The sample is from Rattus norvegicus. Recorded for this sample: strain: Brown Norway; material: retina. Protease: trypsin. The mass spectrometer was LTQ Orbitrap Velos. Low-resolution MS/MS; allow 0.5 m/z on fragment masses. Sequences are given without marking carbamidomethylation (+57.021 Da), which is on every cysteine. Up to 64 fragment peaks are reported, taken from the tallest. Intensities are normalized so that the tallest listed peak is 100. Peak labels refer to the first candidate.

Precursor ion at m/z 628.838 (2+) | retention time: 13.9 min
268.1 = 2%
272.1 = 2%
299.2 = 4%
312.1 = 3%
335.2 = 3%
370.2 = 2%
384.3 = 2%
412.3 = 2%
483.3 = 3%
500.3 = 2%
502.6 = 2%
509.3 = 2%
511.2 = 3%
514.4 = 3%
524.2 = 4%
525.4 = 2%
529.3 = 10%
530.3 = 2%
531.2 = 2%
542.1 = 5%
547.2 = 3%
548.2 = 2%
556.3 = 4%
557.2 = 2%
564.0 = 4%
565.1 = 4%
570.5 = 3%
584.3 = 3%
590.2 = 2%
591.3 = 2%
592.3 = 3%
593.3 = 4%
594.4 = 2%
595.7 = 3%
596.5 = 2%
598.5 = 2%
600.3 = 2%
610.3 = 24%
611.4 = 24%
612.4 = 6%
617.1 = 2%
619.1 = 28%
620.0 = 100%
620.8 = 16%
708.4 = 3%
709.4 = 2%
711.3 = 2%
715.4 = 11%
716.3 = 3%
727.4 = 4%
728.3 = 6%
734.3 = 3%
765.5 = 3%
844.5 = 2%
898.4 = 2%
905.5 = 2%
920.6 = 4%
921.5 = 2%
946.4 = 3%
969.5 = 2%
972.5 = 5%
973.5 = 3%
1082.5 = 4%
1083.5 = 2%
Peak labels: 529.3 y5, 715.4 y7, 972.5 y9, 542.1 b4, 728.3 b6, 898.4 b8, 969.5 b9, 1082.5 b10, 268.1 b2-NH3, 524.2 b4-H2O, 711.3 b6-NH3, 620.0 precursor-H2O(2+), 530.3 y5 13C, 716.3 y7 13C, 973.5 y9 13C, 1083.5 b10 13C
Top candidate: QRQEGEAVALR (99%)
Modifications: none
Theoretical neutral mass: 1255.6633 Da
Intensity explained: 43%
Cleavages seen: 6 of 10
Source protein: Ciliary rootlet coiled-coil, rootletin (Crocc, A0A8I5ZN13)
Position in protein: 1815-1825
Protein's organism: Rattus norvegicus
Neutral mass: 1255.661 Da